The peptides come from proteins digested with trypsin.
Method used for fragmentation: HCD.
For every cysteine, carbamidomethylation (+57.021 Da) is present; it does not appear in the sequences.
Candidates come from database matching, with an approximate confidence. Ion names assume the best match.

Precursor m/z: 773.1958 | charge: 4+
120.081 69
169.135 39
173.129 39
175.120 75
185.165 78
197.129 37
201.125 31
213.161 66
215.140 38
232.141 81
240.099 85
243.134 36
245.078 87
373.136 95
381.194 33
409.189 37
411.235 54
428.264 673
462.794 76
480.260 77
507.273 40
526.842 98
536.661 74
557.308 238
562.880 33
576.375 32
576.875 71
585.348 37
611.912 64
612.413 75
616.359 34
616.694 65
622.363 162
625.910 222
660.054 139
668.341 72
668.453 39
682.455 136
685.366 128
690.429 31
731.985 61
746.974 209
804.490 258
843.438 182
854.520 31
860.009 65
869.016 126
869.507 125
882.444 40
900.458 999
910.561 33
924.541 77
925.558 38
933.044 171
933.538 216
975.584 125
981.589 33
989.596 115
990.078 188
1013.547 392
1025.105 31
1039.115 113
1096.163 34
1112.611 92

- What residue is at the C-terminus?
  Arginine [R].

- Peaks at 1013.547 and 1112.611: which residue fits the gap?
  The separation is 99.064, consistent with valine (V) at residue mass 99.068.

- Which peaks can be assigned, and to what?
  900.458: y9+; 428.264: y4+; 1013.547: y10+; 804.490: b15++; 557.308: y5+; 625.910: b12++; 933.538: b17++ isotope; 746.974: b14++; 843.438: y8+; 933.044: b17++; 622.363: b17+++; 660.054: b18+++; 682.455: b13++; 685.366: y6+; 869.016: b16++; 1039.115: b19++; 526.842: b10++; 373.136: int. DEQ; 1112.611: y11+; 245.078: int. ED; 232.141: y2+; 185.165: int. VI-CO; 462.794: b9++; 175.120: y1+; 536.661: b15+++; 668.341: y6-NH3+; 213.161: int. VI; 860.009: b16-H2O++; 411.235: y4-NH3+; 882.444: y9-H2O+; 507.273: y10++; 169.135: int. PV-CO; 215.140: int. IE-CO; 197.129: int. PV; 243.134: int. IE; 576.375: b11++

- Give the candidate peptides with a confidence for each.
  * ARAGSVRLIKVVIEDEQLVLGASQEPVGR (0.99)

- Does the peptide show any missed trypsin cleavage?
  The peptide has 3, after R2, R7 and K10.

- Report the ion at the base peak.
  At m/z 900.458: y9+, corresponding to the last 9 residues (GASQEPVGR), charge 1+.

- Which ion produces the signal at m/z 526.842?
  It is b10++ at m/z 526.842: the first 10 residues (ARAGSVRLIK), charge 2+.